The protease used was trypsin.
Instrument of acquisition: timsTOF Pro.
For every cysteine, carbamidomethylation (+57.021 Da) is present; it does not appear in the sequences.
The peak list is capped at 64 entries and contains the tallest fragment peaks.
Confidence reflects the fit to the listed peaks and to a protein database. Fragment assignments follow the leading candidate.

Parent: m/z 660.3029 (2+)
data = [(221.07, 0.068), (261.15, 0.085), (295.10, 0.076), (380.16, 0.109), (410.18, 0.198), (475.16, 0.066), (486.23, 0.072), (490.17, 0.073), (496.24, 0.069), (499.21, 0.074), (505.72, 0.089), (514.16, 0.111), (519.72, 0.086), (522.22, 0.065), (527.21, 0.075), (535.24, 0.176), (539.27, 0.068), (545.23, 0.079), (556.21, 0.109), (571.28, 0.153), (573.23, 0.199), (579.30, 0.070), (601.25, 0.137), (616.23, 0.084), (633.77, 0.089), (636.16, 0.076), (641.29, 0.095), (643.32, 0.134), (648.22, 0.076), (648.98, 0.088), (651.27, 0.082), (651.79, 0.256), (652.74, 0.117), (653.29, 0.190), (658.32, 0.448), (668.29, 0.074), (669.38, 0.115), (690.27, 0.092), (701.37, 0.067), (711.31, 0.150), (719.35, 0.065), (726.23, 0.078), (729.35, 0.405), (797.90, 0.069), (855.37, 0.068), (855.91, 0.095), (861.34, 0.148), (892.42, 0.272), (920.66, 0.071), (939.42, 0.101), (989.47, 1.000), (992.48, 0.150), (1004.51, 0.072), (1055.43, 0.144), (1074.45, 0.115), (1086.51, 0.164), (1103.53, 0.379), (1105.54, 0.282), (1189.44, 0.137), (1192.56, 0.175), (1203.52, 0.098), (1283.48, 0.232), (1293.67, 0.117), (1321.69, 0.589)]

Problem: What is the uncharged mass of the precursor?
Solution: By the relation M = (m/z − 1.00728) × 2, M is 1318.591 Da.

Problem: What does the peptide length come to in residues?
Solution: The peptide has 11 residues.

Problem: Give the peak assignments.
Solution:
261.15,y2
486.23,y8-H2O^2
571.28,y4
573.23,b5-H2O
641.29,y5-NH3
651.79,precursor-NH3^2
658.32,y5
729.35,y6
892.42,y7
989.47,y8
1103.53,y9

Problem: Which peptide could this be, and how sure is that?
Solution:
  ESNPYASFYNK, probability 0.99

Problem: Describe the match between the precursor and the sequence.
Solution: +6.3 ppm, based on a calculated m/z of 660.2988.